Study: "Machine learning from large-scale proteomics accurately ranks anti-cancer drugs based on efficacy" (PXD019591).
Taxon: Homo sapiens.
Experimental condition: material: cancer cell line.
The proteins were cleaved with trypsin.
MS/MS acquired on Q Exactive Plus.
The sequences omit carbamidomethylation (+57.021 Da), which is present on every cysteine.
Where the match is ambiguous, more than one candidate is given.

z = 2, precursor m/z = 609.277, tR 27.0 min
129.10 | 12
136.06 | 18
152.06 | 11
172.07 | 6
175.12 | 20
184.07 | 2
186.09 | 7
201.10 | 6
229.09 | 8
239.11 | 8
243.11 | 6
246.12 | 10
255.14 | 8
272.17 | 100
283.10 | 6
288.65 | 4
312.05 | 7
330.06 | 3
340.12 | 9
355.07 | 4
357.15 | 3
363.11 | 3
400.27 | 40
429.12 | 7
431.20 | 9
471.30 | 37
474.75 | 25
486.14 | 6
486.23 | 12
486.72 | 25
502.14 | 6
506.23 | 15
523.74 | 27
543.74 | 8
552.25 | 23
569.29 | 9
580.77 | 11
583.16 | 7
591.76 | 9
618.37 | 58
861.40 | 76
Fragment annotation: 172.07 b3, 175.12 y1, 186.09 int GQ, 201.10 a4, 229.09 b4, 243.11 int GGQ, 255.14 y2-NH3, 272.17 y2, 340.12 b5-NH3, 357.15 b5, 400.27 y3, 429.12 int GQY[Phospho], 431.20 y6++, 471.30 y4, 486.14 int GGQY[Phospho], 486.72 y7-NH3++, 523.74 y8++, 543.74 y9-NH3++, 552.25 y9++, 580.77 y10++, 583.16 b6-NH3, 618.37 y5, 861.40 y6
Call: GGGGQY[Phospho]FAKPR, 0.99
Molecular formula: C51H77N16O17P
Explained intensity: 76%
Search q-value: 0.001
Precursor neutral mass: 1216.539 Da
Peptide ends: one end was not made by the enzyme